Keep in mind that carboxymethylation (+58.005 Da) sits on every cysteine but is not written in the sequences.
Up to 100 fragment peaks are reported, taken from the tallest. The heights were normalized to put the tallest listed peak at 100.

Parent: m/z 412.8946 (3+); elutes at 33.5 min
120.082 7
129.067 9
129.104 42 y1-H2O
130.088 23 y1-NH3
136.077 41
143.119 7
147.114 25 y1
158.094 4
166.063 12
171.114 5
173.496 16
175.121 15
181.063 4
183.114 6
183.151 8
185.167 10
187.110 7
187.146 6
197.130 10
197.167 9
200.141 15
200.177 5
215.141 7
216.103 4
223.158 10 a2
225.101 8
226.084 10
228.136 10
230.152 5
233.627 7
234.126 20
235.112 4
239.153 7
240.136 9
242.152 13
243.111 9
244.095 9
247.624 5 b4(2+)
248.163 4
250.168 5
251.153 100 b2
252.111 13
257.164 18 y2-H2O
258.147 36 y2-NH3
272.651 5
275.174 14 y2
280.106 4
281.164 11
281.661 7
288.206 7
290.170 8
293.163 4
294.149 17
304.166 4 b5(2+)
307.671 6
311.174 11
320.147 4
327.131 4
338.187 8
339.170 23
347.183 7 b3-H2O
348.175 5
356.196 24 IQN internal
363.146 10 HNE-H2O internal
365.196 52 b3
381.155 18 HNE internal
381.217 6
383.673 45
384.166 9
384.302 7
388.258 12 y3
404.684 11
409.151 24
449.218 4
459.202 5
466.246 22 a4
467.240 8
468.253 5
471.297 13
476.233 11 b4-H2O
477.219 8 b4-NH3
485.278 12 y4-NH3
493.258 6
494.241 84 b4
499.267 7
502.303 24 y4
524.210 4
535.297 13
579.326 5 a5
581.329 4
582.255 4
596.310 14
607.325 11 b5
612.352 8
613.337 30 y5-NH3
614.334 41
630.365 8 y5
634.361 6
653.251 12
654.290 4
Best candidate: LHNEIQNLQK
Estimated confidence: 99%
PTMs: none
Explained intensity: 46%
Bond coverage: 8 of 9
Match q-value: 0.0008

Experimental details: The sample was taken from Sus scrofa. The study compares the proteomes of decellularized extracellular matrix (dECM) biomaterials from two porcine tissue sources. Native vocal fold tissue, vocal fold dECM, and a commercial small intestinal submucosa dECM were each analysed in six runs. Vocal fold dECM made by NaCl lysis, nuclease and isopropanol washes, then cryomilling. Lysates run as a single stacking gel band, reduced with DTT, alkylated with iodoacetic acid, trypsin digested. Nano-LC C18 3 h gradient, Orbitrap Fusion, HCD top speed. Proteolysis was carried out with trypsin. Instrument: Orbitrap Fusion.